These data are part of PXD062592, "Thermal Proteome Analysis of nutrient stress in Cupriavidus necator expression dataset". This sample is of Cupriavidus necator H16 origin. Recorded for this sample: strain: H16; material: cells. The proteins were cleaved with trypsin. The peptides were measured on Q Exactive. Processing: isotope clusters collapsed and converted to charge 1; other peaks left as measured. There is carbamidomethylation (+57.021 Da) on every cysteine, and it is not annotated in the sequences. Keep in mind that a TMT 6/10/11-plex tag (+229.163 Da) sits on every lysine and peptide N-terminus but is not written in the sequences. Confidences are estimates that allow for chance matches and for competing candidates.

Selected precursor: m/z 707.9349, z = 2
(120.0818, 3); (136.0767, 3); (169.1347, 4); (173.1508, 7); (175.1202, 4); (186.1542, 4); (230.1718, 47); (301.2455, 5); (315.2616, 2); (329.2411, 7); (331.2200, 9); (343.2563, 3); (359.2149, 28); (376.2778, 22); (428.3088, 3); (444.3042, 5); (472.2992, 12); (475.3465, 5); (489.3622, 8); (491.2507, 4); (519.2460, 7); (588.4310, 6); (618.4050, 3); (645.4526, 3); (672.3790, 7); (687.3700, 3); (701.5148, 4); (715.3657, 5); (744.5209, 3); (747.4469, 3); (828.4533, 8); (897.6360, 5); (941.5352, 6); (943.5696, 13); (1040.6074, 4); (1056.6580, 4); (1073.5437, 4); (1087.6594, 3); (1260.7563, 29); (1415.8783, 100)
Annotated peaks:
376.2778: y1 +K
489.3622: y2 +L
618.4050: y3 +E
747.4469: y4 +E
943.5696: y6 +PV
1056.6580: y7 +L
359.2149: b1 +E
472.2992: b2 +L
331.2200: a1
444.3042: a2
230.1718: whole tag
Best candidate: ELPVEELK
Assignment confidence: firm
Formula: C59[13C]8H113N11[15N]2O19
Share of listed intensity explained: 38%
Bond coverage: 6 of 7
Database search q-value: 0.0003
Source protein: Transketolase (tktA, Q0K6Z9)
Protein positions: 94-101
Taxon: Cupriavidus necator
Measured neutral mass: 1413.855 Da
Peptide ends: one end was not made by the enzyme
Order not shown by the fragments: P3-V4